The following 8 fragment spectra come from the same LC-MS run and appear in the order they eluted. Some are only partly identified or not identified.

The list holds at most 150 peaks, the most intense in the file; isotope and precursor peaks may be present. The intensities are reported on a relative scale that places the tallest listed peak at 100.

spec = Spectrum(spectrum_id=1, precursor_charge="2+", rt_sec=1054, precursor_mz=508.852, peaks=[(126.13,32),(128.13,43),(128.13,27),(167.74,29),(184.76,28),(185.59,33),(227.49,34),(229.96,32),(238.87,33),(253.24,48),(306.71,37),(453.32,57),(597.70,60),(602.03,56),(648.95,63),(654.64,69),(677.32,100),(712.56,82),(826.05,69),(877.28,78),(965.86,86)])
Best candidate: unidentified
Measured neutral mass: 1015.689 Da

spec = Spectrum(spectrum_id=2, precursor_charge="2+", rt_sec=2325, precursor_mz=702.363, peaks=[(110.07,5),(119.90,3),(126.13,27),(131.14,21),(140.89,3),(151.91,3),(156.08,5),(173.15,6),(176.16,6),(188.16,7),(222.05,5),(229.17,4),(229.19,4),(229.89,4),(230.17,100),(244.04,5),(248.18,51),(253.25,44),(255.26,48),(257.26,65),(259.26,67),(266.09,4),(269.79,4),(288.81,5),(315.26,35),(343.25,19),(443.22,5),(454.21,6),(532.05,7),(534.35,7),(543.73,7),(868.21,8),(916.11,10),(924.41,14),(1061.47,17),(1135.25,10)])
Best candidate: no peptide assigned
Measured neutral mass: 1402.711 Da

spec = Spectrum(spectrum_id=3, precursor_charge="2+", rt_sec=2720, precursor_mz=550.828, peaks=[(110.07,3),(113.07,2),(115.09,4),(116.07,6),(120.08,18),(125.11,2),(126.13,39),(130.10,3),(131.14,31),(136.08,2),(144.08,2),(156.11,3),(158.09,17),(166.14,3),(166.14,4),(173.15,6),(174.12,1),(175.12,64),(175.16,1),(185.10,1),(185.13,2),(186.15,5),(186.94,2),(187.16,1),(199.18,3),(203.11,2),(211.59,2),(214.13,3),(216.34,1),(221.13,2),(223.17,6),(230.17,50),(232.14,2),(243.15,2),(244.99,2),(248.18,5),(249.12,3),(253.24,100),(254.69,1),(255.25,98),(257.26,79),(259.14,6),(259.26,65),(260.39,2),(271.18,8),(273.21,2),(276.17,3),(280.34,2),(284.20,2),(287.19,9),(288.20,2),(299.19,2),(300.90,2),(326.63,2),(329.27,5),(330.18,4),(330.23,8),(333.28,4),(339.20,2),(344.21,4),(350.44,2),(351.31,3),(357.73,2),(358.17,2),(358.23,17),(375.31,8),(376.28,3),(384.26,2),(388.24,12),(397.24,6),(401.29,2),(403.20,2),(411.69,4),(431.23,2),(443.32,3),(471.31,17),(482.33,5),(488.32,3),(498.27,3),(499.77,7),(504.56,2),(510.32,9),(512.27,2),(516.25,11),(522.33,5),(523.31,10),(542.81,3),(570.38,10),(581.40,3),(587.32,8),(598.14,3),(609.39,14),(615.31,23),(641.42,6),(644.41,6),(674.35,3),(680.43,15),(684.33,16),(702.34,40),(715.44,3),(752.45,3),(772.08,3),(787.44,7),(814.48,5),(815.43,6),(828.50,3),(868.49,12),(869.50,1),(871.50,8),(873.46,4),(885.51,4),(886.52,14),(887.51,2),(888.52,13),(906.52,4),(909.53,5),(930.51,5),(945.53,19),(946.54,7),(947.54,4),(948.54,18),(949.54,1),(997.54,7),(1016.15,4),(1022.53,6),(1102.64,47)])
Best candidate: [TMT6plex]-GARLAGNGR
Estimated probability: 25%
Other contenders: other, 75%
Measured neutral mass: 1099.641 Da
Peak annotations: y1 at 175.12, intact tag at 230.17, reporter ion at 126.13, reporter ion at 131.14, y1-NH3 at 158.09, b2 at 358.23, b5-H2O at 680.43, b1 at 287.19, y6 at 587.32, a2 at 330.23, y8 at 814.48, y2-H2O at 214.13, y4 at 403.20, y2 at 232.14

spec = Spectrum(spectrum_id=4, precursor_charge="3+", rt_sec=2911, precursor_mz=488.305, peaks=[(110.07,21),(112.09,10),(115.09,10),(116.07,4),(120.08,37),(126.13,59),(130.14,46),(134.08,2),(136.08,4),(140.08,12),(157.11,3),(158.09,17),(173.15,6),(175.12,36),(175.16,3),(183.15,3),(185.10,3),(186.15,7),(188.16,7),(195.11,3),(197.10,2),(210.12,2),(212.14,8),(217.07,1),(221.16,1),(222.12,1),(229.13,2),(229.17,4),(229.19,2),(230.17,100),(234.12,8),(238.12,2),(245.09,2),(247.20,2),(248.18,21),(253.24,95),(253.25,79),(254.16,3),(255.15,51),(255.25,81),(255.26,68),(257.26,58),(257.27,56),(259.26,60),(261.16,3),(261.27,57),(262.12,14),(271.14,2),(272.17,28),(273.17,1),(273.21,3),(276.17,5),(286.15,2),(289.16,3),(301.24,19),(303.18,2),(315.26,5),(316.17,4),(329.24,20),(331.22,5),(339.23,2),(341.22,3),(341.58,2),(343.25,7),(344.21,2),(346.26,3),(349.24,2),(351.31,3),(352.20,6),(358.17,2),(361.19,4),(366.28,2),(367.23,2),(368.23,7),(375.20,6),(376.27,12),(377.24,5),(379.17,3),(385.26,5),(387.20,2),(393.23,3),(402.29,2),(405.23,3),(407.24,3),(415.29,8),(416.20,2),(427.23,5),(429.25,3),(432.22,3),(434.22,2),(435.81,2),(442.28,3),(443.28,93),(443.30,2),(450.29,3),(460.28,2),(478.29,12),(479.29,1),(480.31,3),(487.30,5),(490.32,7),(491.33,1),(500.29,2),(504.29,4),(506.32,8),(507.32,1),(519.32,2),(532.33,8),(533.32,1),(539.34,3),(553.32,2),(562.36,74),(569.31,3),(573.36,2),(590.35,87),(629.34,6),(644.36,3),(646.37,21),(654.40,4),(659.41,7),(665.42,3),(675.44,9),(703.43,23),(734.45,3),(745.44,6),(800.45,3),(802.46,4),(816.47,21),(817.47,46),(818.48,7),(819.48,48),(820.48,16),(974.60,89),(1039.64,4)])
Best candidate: no peptide assigned
Measured neutral mass: 1461.893 Da

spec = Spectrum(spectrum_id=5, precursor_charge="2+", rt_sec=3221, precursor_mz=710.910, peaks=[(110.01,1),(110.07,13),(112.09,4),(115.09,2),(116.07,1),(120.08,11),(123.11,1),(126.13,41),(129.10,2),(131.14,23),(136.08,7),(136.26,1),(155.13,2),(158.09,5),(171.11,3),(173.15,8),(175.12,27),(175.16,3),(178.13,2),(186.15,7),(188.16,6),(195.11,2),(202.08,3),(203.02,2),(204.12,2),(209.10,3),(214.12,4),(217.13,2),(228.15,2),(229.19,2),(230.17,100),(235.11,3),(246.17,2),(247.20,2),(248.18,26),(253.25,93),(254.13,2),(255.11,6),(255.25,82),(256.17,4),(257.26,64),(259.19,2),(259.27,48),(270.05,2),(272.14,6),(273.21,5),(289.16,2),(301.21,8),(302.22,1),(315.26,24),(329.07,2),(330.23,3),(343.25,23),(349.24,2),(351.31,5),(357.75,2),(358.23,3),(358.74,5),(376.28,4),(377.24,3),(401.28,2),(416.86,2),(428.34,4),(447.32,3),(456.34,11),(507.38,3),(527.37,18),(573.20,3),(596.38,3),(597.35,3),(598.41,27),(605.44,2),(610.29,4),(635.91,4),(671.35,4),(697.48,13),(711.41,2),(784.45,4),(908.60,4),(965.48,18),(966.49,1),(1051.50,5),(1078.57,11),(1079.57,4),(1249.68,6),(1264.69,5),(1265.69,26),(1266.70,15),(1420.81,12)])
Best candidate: [TMT6plex]-IIAAVNSSFNR
Estimated probability: 95%
Elemental formula: C60[13C]4H106N17[15N]O18 | Backbone bonds with an ion: 8 of 10 | Measured neutral mass: 1419.805 Da
Peak annotations: intact tag at 230.17, reporter ion at 126.13, b4 at 598.41, y1 at 175.12, a1 at 315.26, b1 at 343.25, reporter ion at 131.14, y9 at 965.48, b3 at 527.37, b5 at 697.48, prec at 1420.81, imm(F) at 120.08, y10 at 1078.57, b2 at 456.34, y2-NH3 at 272.14, y1-NH3 at 158.09, a2 at 428.34, internal-IAA at 256.17, y10 isotope at 1079.57, imm(R-NH3) at 112.09, y5 at 610.29, y2 at 289.16, y9 isotope at 966.49

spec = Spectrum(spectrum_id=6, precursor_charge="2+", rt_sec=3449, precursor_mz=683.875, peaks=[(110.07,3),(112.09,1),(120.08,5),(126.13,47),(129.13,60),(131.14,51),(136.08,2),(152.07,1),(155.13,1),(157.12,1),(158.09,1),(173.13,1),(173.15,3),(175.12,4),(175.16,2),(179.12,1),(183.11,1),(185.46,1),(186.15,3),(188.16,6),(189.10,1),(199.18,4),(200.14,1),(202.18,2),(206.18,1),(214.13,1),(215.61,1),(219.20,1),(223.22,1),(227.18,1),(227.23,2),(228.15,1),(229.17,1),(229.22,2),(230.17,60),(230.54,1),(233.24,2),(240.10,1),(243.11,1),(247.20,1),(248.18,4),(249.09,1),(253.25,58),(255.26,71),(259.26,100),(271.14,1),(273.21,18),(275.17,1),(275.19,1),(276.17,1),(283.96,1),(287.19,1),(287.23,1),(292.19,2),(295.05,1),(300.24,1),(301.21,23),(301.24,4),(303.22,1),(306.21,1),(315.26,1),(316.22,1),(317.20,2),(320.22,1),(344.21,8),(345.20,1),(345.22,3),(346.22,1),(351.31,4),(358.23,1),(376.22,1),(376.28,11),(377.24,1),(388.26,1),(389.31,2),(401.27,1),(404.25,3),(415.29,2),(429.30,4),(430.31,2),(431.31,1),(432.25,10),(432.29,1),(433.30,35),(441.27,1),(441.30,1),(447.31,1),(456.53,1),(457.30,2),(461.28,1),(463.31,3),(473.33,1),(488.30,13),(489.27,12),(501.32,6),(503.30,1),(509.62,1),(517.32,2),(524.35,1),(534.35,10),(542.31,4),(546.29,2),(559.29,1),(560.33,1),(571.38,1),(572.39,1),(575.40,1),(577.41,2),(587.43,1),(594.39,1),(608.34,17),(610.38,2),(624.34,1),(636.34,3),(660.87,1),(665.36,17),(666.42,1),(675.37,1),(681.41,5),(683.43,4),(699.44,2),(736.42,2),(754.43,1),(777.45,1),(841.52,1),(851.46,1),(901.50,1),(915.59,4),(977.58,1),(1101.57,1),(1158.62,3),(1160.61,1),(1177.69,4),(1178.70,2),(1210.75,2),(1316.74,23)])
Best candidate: no confident match
Measured neutral mass: 1365.735 Da

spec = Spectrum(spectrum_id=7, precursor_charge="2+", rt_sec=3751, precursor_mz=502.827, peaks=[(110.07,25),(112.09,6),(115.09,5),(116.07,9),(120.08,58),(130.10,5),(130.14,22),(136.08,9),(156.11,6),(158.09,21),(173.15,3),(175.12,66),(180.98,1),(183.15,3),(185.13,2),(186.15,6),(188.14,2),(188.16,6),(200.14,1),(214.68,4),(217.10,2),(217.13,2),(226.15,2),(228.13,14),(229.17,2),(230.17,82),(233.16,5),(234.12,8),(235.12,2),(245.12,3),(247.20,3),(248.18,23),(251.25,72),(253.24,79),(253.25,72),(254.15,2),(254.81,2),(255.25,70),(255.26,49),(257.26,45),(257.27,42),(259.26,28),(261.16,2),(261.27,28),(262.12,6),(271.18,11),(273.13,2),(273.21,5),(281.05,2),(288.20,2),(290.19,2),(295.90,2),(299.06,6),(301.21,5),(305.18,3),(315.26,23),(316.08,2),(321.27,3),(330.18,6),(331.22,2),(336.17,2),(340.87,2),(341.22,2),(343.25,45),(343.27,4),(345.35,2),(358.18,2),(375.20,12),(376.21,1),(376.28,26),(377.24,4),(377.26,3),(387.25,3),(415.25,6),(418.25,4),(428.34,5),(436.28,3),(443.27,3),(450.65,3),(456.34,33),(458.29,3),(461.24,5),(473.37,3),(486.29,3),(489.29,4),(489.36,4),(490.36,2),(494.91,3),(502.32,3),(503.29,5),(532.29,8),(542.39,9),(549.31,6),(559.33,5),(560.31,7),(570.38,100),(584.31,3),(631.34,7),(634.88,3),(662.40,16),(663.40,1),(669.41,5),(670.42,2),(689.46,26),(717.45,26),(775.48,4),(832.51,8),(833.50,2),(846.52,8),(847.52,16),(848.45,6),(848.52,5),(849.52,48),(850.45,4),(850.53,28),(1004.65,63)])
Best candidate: not identified
Measured neutral mass: 1003.639 Da

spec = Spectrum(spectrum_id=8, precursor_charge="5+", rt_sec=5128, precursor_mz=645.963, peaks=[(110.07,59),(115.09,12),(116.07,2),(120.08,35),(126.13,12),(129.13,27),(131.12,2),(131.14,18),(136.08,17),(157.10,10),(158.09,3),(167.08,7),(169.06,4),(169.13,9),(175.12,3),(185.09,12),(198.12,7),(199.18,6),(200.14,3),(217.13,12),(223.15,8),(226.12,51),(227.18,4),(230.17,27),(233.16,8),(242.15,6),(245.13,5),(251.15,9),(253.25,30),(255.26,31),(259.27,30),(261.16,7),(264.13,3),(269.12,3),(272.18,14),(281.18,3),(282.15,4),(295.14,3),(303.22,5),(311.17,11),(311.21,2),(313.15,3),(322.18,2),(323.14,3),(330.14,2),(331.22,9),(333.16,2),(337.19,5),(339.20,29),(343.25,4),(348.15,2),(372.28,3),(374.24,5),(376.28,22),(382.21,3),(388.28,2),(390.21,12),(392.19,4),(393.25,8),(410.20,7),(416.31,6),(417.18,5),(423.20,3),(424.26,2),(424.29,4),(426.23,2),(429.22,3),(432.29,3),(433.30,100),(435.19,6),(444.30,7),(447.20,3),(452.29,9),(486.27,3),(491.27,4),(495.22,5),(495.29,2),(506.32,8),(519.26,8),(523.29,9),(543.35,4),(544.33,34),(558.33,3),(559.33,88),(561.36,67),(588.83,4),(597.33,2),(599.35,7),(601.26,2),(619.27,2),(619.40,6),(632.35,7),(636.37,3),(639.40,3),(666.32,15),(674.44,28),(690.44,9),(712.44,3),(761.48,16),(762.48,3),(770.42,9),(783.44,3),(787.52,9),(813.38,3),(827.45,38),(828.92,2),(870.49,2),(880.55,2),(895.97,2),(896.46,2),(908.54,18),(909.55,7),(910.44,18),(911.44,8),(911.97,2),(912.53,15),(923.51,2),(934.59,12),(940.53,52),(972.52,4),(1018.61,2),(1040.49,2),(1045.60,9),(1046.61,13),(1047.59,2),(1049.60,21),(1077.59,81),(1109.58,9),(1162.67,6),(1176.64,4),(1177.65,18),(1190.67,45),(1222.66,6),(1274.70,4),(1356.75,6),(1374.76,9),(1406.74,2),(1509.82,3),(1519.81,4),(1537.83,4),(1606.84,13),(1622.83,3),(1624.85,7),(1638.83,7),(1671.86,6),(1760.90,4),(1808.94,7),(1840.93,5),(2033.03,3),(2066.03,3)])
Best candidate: not identified
Measured neutral mass: 3224.779 Da
A peptide near this m/z would explain some peaks: [TMT6plex]-LYIAAFHMPPSSGSAPVNLEPFFESAGR, 5+, precursor 645.13. Ions: y1 at 175.12, y4 at 390.21, b2 at 506.32, y5 at 519.26, b3 at 619.40, y6 at 666.32, b4 at 690.44, b5 at 761.48, y7 at 813.38, b6 at 908.54, y8 at 910.44, b7 at 1045.60, b8 at 1176.64

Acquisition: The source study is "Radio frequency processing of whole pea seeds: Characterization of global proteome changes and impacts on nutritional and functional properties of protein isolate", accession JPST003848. Sample organism: Lathyrus oleraceus subsp. oleraceus. Recorded for this sample: material: seed protein isolate. Proteins were proteolysed with trypsin. Data acquired on Q Exactive.